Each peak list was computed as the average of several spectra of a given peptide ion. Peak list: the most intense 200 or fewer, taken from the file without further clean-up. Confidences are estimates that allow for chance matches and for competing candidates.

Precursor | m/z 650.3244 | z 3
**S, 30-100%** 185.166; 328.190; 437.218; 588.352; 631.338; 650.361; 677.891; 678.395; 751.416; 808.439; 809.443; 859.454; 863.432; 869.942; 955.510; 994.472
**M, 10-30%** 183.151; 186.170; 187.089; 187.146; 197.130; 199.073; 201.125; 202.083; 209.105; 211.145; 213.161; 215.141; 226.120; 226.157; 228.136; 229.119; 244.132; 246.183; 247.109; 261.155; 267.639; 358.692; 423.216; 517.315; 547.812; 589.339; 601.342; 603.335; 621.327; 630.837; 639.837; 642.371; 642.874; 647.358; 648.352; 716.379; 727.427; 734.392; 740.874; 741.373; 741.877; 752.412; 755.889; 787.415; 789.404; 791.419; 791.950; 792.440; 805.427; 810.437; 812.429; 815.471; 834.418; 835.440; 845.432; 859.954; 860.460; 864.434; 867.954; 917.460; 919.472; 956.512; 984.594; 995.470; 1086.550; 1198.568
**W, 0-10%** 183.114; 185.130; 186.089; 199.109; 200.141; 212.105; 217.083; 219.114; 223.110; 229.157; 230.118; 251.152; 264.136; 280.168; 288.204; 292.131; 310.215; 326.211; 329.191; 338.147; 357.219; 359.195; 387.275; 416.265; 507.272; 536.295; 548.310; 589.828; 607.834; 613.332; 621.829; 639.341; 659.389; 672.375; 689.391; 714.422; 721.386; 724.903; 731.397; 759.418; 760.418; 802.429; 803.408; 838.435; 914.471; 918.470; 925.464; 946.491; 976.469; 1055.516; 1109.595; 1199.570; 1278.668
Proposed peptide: HAEVPLSEMFGYATQLR [confident]
Modifications: none
Formula: C87H133N23O26S
Calculated mass: 1947.9513 Da
Share of listed intensity explained: 33%
Bonds covered: 14 of 16
Order taken from the database: H1-A2, L16-R17
Ions assigned: 808.439 is y7; 863.432 is b8; 955.510 is y8; 437.218 is b4; 588.352 is y5; 809.443 is y7 isotope; 994.472 is b9; 751.416 is y6; 956.512 is y8 isotope; 517.315 is y4; 864.434 is b8 isotope; 716.379 is b7-H2O; 647.358 is b6; 845.432 is b8-H2O; 423.216 is b8-H2O++; 995.470 is b9 isotope; 791.419 is y7-NH3; 734.392 is b7; 1198.568 is b11; 209.105 is b2; 267.639 is b5++; 358.692 is b7-H2O++; 1086.550 is y9; 810.437 is y7 2nd isotope; 752.412 is y6 isotope; 835.440 is a8; 648.352 is b6 isotope; 338.147 is b3; 288.204 is y2; 310.215 is int VPL; 359.195 is b7-H2O++ isotope; 292.131 is int GYA; 219.114 is b4++; 976.469 is b9-H2O; 416.265 is y3; 1199.570 is b11 isotope

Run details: The sample derives from Escherichia coli. Method used for fragmentation: HCD.